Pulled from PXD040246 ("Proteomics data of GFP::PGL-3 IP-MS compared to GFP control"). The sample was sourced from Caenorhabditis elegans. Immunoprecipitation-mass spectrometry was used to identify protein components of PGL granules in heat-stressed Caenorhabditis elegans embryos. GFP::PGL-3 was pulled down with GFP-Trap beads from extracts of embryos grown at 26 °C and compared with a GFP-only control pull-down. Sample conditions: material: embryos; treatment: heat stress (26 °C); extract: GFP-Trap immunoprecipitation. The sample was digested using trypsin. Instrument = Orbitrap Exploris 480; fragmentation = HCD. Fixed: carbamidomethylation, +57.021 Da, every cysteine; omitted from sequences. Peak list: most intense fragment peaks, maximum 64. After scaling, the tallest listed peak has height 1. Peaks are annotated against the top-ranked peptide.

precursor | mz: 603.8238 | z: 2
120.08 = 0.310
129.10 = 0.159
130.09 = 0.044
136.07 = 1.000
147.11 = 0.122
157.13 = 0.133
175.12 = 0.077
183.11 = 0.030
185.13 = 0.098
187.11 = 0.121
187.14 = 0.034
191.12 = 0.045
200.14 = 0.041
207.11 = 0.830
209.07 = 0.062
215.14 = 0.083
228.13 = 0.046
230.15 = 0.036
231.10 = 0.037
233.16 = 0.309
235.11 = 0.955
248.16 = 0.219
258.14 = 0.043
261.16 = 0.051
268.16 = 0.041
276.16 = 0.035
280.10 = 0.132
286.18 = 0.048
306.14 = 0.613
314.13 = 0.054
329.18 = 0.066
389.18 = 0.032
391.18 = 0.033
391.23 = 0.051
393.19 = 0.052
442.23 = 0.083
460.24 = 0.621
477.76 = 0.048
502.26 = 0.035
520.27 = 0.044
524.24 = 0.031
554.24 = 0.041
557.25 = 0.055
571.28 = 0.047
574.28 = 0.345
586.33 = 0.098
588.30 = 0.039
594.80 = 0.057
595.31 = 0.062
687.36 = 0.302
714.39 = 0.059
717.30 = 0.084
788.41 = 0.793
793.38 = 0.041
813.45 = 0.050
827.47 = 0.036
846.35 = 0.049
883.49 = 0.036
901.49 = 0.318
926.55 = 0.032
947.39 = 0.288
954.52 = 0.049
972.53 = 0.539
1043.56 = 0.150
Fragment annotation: {"y1-H2O": 129.10, "y1-NH3": 130.09, "imm. Y": 136.07, "y1": 147.11, "internal AL-CO": 157.13, "internal AL": 185.13, "internal LT-CO": 187.14, "internal IN-CO": 200.14, "a2": 207.11, "internal LT": 215.14, "internal IN": 228.13, "y2-H2O": 230.15, "b2": 235.11, "y2": 248.16, "internal ALT-H2O": 268.16, "internal ALT": 286.18, "b3": 306.14, "internal PDT": 314.13, "internal TIN": 329.18, "y4-H2O": 442.23, "y4": 460.24, "y9-H2O(2+)": 477.76, "b5-H2O": 502.26, "b5": 520.27, "y5-NH3": 557.25, "y5": 574.28, "y6": 687.36, "y7": 788.41, "y8-H2O": 883.49, "y8": 901.49, "y9-H2O": 954.52, "y9": 972.53, "y10": 1043.56}
Interpretation: YAALTINPDTK
Certainty: 99%
Next best: -
Modified residues: none
Matched intensity: 77%
Backbone bonds with an ion: 9 of 10
Protein match: DNA polymerase (pola-1, C7IVS4)
Taxon: Caenorhabditis elegans
Residues the ladder does not order: P8-D9